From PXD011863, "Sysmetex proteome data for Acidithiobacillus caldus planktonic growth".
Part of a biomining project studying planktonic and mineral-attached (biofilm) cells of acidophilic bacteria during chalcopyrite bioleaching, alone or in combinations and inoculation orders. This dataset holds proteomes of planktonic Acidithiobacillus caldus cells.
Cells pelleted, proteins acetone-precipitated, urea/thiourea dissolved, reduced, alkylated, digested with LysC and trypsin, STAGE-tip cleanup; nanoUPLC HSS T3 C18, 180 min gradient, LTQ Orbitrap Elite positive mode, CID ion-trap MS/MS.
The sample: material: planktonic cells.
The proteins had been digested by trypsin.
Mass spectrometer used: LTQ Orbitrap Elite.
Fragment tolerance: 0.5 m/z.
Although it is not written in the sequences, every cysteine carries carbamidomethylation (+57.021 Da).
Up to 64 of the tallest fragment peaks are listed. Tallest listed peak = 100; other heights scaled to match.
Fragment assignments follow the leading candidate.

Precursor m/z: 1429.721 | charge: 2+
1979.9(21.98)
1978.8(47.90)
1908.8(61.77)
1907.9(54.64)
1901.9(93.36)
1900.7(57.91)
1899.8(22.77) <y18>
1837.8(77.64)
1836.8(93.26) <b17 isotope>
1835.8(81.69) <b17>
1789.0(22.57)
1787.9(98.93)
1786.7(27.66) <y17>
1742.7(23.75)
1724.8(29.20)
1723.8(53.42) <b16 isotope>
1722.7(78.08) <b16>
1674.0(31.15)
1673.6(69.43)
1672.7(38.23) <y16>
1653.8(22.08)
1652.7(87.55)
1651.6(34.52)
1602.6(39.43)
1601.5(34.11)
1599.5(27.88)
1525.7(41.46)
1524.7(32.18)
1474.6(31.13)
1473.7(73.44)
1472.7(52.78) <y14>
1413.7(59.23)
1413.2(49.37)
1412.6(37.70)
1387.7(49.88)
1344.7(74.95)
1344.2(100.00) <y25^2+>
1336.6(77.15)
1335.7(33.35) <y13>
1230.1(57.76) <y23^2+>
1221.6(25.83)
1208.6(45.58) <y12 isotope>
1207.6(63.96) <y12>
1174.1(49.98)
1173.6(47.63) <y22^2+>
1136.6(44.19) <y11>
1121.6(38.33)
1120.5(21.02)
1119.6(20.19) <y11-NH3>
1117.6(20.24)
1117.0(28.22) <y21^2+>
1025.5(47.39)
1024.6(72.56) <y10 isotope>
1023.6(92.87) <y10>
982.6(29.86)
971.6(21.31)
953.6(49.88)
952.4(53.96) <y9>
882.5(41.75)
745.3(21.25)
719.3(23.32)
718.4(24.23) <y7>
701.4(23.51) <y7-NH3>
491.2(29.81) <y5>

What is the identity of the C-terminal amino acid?
K, lysine.

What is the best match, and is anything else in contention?
GDLDILNFALNAEHQAIAAYQVGAESK - 0.99